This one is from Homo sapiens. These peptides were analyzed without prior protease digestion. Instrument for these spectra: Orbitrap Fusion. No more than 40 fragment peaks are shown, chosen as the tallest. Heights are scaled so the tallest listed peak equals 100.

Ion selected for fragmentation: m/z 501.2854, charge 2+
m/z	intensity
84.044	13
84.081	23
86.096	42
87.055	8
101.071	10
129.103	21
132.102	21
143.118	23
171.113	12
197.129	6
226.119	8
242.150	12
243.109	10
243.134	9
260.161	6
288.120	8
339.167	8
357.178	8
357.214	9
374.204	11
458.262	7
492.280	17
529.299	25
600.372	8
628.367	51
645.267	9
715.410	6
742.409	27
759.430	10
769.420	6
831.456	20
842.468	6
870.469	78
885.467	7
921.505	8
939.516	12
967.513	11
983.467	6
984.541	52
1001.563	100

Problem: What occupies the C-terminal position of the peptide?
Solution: L/I (leucine or isoleucine).

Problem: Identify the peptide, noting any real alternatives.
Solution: KISEAVNQI
Confidence: firm

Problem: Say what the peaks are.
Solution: 132.102 is y1; 260.161 is y2; 374.204 is y3; 458.262 is b4; 529.299 is b5; 628.367 is b6; 742.409 is b7; 870.469 is b8; 242.150 is y2-H2O; 243.134 is y2-NH3; 357.178 is y3-NH3; 600.372 is a6; 492.280 is precursor-H2O++; 1001.563 is precursor; 143.118 is int. AV-CO; 171.113 is int. AV; 243.109 is int. NQ; 288.120 is int. SEA; 84.044 is immonium E-H2O; 84.081 is immonium K-NH3; 86.096 is immonium L/I; 87.055 is immonium N; 101.071 is immonium Q